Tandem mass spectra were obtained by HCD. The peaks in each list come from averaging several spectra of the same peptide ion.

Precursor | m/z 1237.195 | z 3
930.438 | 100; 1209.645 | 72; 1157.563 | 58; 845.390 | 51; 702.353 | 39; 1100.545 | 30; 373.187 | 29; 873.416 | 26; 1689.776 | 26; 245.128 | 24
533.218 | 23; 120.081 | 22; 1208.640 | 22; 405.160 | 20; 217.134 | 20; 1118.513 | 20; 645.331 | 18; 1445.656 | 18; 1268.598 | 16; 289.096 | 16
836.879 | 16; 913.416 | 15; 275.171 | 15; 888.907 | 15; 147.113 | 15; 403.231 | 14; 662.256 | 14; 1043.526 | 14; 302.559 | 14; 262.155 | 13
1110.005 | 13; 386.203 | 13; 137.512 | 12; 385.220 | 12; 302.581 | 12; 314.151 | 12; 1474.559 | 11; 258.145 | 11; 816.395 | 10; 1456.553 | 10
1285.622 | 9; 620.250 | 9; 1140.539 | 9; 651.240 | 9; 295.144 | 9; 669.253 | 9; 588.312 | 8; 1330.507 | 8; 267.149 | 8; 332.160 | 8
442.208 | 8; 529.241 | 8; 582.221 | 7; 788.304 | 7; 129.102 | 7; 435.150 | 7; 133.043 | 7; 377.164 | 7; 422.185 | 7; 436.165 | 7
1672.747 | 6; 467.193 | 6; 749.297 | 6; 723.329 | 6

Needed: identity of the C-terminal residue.
K (lysine).

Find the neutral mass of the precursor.
It comes to 3708.563 Da, via (m/z − 1.00728) × 3.

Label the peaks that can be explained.
147.113 is y1, 275.171 is y2, 403.231 is y3, 588.312 is y5, 645.331 is y6, 702.353 is y7, 816.395 is y8, 873.416 is y9, 930.438 is y10, 1043.526 is y11, 1100.545 is y12, 1157.563 is y13, 1285.622 is y14, 1445.656 is y15, 723.329 is y15 2+, 1689.776 is y17, 845.390 is y17 2+, 888.907 is y18 2+, 1118.513 is y22 2+, 295.144 is b2, 467.193 is b4, 582.221 is b5, 669.253 is b6, 1330.507 is b11, 1474.559 is b13, 129.102 is y1-H2O, 258.145 is y2-NH3, 385.220 is y3-H2O, 386.203 is y3-NH3, 913.416 is y10-NH3, 1140.539 is y13-NH3, 1268.598 is y14-NH3, 1672.747 is y17-NH3, 836.879 is y17-NH3 2+, 1110.005 is y22-NH3 2+, 651.240 is b6-H2O, 1456.553 is b13-H2O, 267.149 is a2, 217.134 is int PF-CO, 245.128 is int PF, 289.096 is int C[Carbamidomethyl]Q, 314.151 is int GQQ, 332.160 is int SPF, 373.187 is int PFQ, 405.160 is int PFC[Carbamidomethyl], 435.150 is int FGDD, 436.165 is int FC[Carbamidomethyl]Q, 442.208 is int GQQQ, 533.218 is int PFC[Carbamidomethyl]Q, 662.256 is int PFC[Carbamidomethyl]QE, 120.081 is imm(F), 133.043 is imm(C(cam))

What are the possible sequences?
FFGDDSPFC[Carbamidomethyl]QEGSPFQSSPFC[Carbamidomethyl]QGGLGGNGGGQQQK [confident, 99%]

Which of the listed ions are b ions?
b2, b4, b5, b6, b11 and b13.

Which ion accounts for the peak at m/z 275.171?
The peak at m/z 275.171 is assigned to y2, which represents the last 2 residues (QK), charge 1+.

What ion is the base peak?
The peak at m/z 930.438 is assigned to y10, which represents the last 10 residues (GGNGGGQQQK), charge 1+.

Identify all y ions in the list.
y1, y2, y3, y5, y6, y7, y8, y9, y10, y11, y12, y13, y14, y15, y17, y18 and y22.